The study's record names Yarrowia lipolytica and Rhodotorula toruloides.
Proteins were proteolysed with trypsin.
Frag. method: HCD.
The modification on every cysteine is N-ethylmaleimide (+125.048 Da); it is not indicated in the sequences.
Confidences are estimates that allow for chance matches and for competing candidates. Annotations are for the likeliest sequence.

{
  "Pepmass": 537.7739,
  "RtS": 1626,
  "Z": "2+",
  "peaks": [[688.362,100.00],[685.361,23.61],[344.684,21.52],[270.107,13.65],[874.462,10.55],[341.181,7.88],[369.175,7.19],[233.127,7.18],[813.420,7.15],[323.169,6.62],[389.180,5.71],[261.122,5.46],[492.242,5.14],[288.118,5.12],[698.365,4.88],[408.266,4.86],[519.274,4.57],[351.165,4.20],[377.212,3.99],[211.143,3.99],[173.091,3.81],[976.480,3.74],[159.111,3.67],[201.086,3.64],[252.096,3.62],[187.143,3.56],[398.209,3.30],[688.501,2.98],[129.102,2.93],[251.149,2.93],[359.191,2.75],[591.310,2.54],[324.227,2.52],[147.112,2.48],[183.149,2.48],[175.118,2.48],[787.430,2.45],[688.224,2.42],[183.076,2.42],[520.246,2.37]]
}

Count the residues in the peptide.
The peptide has 10 residues.

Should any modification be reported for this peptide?
Nope.

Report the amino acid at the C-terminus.
Residue: arginine (R).

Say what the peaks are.
175.118 y1 +R; 377.212 y3 +TT; 492.242 y4 +D; 591.310 y5 +V; 688.362 y6 +P; 344.684 y6²⁺; 787.430 y7 +V; 874.462 y8 +S; 201.086 b2 +EA; 288.118 b3 +S; 183.076 b2-H2O; 270.107 b3-H2O; 369.175 b4-H2O; 173.091 a2

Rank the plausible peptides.
1. EASVPVDTTR - 0.99

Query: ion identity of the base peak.
The m/z 688.362 peak is y6, meaning the last 6 residues (PVDTTR), charge 1+.